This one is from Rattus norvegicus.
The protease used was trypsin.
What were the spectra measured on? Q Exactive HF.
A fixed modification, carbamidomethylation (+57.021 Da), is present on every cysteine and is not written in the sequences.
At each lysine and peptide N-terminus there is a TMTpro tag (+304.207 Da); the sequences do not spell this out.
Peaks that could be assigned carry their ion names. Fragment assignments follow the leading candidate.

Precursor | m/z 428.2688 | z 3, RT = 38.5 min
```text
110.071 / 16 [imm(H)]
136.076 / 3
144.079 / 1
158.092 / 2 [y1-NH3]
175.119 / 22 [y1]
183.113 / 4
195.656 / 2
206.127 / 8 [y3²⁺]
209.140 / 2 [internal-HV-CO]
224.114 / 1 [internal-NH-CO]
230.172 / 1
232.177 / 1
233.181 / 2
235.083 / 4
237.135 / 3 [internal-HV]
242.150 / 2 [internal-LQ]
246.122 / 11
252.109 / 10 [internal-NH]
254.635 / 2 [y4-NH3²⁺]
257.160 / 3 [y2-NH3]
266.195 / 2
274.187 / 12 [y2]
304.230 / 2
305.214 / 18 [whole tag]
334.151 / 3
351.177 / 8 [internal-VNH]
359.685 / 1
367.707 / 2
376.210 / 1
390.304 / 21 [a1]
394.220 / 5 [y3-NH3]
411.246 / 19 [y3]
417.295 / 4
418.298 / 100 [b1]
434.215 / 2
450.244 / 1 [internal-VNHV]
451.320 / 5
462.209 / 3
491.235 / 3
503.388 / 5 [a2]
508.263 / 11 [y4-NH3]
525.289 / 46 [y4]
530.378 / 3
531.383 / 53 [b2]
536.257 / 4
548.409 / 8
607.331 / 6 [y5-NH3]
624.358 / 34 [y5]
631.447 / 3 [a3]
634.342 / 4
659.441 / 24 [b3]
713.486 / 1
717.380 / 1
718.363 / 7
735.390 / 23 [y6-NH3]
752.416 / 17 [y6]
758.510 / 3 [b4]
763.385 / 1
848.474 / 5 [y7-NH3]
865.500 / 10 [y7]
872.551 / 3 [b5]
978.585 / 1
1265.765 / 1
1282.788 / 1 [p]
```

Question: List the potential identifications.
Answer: LLQVNHVR
Assignment confidence: very high

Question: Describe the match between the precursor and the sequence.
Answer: Calculation gives m/z 428.2687, hence an error of +0.3 ppm.

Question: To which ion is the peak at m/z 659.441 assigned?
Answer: The ion observed at m/z 659.441 is b3. It represents the first 3 residues (LLQ), charge 1+.

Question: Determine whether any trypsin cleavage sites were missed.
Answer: None present.

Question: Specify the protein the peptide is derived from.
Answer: Glutamate receptor-interacting protein 1 (Grip1, P97879), residues 1035 to 1042 (shared; other genes: 1).